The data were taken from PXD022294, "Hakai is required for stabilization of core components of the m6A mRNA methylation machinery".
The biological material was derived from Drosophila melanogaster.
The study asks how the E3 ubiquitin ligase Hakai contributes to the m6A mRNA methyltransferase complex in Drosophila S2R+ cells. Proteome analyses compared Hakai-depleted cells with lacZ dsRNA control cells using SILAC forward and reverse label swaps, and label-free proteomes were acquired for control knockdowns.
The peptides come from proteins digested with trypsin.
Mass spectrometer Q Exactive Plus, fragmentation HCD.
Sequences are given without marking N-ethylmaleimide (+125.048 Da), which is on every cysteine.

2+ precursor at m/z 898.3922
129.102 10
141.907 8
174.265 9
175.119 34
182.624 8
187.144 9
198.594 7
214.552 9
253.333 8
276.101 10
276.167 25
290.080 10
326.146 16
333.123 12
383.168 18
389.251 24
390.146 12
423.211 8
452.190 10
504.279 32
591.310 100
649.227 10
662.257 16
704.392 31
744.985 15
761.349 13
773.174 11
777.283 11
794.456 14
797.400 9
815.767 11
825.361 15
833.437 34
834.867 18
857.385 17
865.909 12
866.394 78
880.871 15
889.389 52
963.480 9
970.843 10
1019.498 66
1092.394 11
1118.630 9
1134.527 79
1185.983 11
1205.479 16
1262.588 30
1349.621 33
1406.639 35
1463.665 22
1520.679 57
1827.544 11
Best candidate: AGM(ox)GGGSQDGEEISDLTR
Confidence in the match: near certain
Monoisotopic mass: 1794.7690 Da
Matched intensity: 75%
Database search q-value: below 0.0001
Identified fragments: 175.119 y1; 276.167 y2; 389.251 y3; 504.279 y4; 591.310 y5; 704.392 y6; 833.437 y7; 1019.498 y9; 1134.527 y10; 1262.588 y11; 1349.621 y12; 1406.639 y13; 1463.665 y14; 1520.679 y15; 276.101 b3; 333.123 b4; 390.146 b5; 662.257 b8; 777.283 b9; 1092.394 b12; 1205.479 b13; 825.361 y16-H2O^2; 326.146 b5-CH4SO; 383.168 b6-CH4SO; 866.394 p-CH4SO^2; 889.389 p-H2O^2